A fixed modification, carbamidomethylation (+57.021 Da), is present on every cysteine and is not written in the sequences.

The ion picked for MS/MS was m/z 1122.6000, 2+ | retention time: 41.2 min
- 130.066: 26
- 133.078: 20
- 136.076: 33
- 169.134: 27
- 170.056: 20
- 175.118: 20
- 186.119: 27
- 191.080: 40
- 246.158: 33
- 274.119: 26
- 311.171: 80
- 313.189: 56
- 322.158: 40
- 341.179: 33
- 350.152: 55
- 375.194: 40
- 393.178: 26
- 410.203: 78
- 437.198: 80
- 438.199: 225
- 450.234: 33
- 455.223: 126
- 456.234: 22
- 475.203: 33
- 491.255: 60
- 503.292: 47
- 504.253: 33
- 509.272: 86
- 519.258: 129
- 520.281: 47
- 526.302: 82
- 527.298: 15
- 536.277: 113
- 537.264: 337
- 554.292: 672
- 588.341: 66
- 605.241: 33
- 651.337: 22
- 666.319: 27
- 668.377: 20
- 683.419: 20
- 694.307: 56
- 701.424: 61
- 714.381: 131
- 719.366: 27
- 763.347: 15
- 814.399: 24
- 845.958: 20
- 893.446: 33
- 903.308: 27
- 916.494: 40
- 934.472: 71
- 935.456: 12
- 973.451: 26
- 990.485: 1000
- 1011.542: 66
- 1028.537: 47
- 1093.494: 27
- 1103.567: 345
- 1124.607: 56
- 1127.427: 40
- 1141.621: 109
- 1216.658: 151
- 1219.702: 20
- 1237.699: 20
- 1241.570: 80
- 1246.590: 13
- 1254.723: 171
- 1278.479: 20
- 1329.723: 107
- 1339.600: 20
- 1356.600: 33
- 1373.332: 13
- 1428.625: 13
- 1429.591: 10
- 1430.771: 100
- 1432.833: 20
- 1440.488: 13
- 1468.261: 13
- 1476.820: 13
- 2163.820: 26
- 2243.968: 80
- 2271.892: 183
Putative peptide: SGPVNVPYTLLLPSSSEGLTGR
Probability: 0.99
PTMs: none
Elemental formula: C99H162N26O33
Calculated monoisotopic mass: 2243.1798 Da
Order not shown by the fragments: S1-V4, S16-E17, G18-G21
Peak labels:
175.118	y(1)
503.292	y(5)
719.366	y(7)
893.446	y(9)
990.485	y(10)
1103.567	y(11)
1216.658	y(12)
1329.723	y(13)
1430.771	y(14)
845.958	y(16)++
341.179	b(4)
455.223	b(5)
554.292	b(6)
651.337	b(7)
814.399	b(8)
1028.537	b(10)
1141.621	b(11)
1254.723	b(12)
973.451	y(10)-NH3
438.199	b(5)-NH3
536.277	b(6)-H2O
537.264	b(6)-NH3
1124.607	b(11)-NH3
1237.699	b(12)-NH3
311.171	internal PVN
588.341	internal PYTLL
701.424	internal PYTLLL
136.076	immonium Y

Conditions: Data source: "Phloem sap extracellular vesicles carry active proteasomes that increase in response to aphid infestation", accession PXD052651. Species: Cucumis melo var. momordica. Conditions of this sample: material: phloem sap extracellular vesicles. Peptides were generated by digestion with trypsin. The instrument was TripleTOF 5600.